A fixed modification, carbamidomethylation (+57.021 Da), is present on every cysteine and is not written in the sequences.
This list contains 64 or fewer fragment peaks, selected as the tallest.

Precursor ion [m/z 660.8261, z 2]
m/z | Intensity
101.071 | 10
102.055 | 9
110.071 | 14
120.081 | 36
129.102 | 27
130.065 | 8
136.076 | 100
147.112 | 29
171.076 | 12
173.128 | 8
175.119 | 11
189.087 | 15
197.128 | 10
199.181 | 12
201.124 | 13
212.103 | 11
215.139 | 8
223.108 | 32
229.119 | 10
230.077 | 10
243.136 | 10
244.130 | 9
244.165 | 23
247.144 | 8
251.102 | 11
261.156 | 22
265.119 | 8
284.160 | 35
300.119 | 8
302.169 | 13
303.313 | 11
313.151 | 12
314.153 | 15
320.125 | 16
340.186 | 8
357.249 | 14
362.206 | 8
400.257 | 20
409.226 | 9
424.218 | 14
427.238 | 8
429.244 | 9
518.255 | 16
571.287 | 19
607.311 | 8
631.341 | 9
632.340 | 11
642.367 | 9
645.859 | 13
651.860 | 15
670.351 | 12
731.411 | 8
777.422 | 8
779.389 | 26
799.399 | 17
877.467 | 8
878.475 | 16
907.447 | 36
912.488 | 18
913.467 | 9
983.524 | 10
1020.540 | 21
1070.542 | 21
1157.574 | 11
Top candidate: YSSALEVFYNK, very high, 99%
PTMs: none
Calculated mass: 1319.6398 Da
Precursor neutral mass: 1319.638 Da
Residues whose order the peaks leave open: none
Fragment matches:
  102.055 imm E
  120.081 imm F
  129.102 y1-H2O
  136.076 imm Y
  147.112 y1
  223.108 a2
  244.130 y2-NH3
  251.102 b2
  261.156 y2
  320.125 b3-H2O
  424.218 y3
  571.287 y4
  670.351 y5
  799.399 y6
  912.488 y7
  983.524 y8
  1070.542 y9
  1157.574 y10

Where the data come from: Digestion protease: trypsin. The experiment used HCD for fragmentation.